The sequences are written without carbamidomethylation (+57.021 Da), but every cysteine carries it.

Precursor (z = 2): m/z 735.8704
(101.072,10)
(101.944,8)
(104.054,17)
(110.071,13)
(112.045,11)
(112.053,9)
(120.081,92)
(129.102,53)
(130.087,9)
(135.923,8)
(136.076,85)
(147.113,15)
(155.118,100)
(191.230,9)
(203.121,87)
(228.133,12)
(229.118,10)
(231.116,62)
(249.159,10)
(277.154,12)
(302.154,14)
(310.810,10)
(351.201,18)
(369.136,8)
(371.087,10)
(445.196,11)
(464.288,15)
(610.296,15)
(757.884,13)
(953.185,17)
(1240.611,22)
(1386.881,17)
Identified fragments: 147.11 = y1 | 351.20 = y3 | 464.29 = y4 | 1240.61 = y11 | 231.12 = b2 | 302.15 = b3 | 129.10 = y1-18 | 130.09 = y1-17 | 277.15 = y2-17 | 203.12 = a2 | 228.13 = internal-NI | 229.12 = internal-ID | 104.05 = imm M | 120.08 = imm F | 136.08 = imm Y
Putative peptide: VMAANIDEYLGFK, probability 0.90
Mods: none | Calculated monoisotopic mass: 1469.7225 Da | Precursor mass error: +2.6 ppm | Intensity explained: 65% | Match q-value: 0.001 | From protein: Glutamate synthase (NADPH) small subunit (TPE_2308, S5ZQ60) | Residues: 524-536 | Neutral mass: 1469.726 Da | Order taken from the database: V1-M2, A4-Y9, G11-F12

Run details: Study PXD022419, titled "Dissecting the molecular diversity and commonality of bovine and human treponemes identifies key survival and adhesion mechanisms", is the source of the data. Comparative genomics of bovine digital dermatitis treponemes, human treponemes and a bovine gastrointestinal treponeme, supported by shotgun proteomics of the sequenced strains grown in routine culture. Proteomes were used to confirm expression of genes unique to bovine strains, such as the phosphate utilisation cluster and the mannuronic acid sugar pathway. Conditions of this sample: organism: Treponema pedis; material: cell pellet. Proteins were digested with trypsin. Instrument of acquisition: Q Exactive.